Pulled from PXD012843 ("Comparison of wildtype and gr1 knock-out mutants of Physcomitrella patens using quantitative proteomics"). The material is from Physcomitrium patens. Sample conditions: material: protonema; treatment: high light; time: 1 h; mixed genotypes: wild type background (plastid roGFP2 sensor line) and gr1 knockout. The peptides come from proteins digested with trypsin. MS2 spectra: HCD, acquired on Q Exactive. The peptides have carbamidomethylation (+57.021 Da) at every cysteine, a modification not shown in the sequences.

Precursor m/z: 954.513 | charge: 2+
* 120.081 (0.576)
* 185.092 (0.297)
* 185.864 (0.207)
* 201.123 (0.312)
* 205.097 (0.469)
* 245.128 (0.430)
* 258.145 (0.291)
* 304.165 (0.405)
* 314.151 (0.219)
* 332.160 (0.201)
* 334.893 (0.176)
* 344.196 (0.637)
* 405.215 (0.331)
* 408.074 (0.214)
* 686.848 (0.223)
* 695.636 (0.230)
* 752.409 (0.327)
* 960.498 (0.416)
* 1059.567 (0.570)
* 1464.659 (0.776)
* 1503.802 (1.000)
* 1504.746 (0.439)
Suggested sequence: FGVTPSFLVNSEQLEIK
Reliability: fairly high, 90%
PTMs: none
Calculated monoisotopic mass: 1907.0040 Da
Intensity explained: 62%
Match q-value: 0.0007
Protein: glutamate synthase (ferredoxin) (LOC112286024, A0A7I4EPB0)
Neutral mass: 1907.011 Da
Annotation: {"y13": 1503.802, "Imm-F": 120.081, "y9": 1059.567, "b2": 205.097, "y8": 960.498, "b3": 304.165, "b4": 405.215, "y13^2": 752.409, "int(VT)": 201.123, "int(PS)": 185.092, "int(GVT)": 258.145, "int(PSF-H2O)": 314.151, "int(PSF)": 332.160}